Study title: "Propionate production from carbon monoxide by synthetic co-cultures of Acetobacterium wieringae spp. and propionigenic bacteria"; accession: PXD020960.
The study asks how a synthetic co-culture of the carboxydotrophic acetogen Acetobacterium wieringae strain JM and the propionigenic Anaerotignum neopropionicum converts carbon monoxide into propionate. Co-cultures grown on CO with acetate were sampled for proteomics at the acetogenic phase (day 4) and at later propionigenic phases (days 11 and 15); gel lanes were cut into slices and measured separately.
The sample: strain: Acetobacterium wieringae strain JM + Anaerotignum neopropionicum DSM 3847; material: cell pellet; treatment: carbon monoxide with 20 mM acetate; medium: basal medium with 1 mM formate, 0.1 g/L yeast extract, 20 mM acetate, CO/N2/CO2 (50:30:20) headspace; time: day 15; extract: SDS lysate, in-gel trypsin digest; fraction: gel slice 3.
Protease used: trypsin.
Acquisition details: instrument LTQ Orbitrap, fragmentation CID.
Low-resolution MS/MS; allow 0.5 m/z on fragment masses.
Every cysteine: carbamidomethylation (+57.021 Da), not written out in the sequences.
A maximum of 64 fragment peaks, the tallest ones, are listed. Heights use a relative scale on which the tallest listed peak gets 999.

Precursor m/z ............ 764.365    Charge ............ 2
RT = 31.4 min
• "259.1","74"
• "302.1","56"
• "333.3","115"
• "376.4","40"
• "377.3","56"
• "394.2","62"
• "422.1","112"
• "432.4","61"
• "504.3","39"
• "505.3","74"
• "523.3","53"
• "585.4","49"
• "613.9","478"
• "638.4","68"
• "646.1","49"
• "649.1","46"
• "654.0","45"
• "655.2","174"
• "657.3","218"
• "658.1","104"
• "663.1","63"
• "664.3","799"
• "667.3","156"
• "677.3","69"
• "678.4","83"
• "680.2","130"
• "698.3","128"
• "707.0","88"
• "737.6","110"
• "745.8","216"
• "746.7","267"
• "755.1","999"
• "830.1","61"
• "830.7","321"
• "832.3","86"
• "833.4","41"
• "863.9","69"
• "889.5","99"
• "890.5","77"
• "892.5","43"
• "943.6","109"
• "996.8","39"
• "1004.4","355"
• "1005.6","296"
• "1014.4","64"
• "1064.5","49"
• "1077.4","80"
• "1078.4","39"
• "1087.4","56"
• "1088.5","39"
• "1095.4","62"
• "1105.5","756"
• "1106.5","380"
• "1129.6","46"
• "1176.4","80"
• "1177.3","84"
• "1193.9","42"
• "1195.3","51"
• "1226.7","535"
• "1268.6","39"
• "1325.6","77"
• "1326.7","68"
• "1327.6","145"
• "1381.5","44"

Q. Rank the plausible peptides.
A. SITPDAIYYEEAR, probability 90%

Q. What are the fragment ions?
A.
755.1,p-H2O++
664.3,y11++
1226.7,y10
613.9,y10++
830.7,y6
667.3,y5
1327.6,y11
698.3,b7
943.6,y7
1325.6,a12
1014.4,y8
302.1,b3
585.4,b6
1129.6,y9
504.3,y4

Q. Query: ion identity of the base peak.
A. The m/z 755.1 peak is p-H2O++, meaning the whole peptide after loss of water.

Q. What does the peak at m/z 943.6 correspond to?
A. The signal at m/z 943.6 corresponds to y7, namely the last 7 residues (IYYEEAR), charge 1+.